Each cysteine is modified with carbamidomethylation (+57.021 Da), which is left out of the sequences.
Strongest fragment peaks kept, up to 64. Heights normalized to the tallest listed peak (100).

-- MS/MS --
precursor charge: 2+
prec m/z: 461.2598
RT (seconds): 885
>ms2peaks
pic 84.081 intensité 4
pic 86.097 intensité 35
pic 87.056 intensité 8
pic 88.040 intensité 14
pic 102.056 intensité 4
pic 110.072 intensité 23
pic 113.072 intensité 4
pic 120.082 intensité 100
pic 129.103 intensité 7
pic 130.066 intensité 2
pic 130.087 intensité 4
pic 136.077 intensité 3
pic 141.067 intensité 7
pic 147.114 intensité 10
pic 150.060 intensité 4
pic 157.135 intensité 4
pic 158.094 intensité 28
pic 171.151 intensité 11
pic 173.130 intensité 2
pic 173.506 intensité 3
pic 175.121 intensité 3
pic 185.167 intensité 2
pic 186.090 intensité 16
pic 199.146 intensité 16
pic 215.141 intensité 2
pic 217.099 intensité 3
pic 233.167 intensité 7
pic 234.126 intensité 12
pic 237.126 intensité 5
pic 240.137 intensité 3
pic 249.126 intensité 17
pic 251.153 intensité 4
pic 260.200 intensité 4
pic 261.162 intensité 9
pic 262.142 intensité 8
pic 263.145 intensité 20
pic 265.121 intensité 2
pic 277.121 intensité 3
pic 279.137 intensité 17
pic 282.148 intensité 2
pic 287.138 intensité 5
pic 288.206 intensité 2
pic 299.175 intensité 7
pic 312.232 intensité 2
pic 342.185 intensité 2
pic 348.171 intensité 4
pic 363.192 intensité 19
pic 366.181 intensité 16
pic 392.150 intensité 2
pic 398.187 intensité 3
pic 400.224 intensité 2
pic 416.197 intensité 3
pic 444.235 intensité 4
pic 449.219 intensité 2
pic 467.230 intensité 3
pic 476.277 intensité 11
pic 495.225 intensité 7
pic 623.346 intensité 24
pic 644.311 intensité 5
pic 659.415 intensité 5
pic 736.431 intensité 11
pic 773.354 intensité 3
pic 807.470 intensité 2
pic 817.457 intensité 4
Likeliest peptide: NAIFLTDK
Conf.: 99%
Modifications: none
Molecular formula: C42H68N10O13
Calculated monoisotopic mass: 920.4967 Da
Precursor error: +9.0 ppm
Cleavages seen: 7 of 7
Source protein: NADPH-dependent alpha-keto amide reductase (YDL124W, Q07551)
Residues: 82-89
Protein's organism: Saccharomyces cerevisiae
Measured neutral mass: 920.505 Da
Residues the ladder does not order: none
Fragment assignments: 84.081 = imm K-NH3; 86.097 = imm L/I; 87.056 = a1; 88.040 = imm D; 120.082 = imm F; 129.103 = y1-H2O; 130.087 = y1-NH3; 147.114 = y1; 158.094 = a2; 186.090 = b2; 215.141 = int. LT; 233.167 = int. IF-CO; 261.162 = int. IF; 262.142 = y2; 282.148 = b3-NH3; 299.175 = b3; 363.192 = y3; 476.277 = y4; 623.346 = y5; 736.431 = y6; 807.470 = y7

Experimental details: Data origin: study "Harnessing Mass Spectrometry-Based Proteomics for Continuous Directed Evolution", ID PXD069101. The material is from Saccharomyces cerevisiae. Recorded for this sample: method: nano C18 LC, Orbitrap Fusion DDA, label-free. Enzyme used for proteolysis: trypsin. Fragmentation: HCD.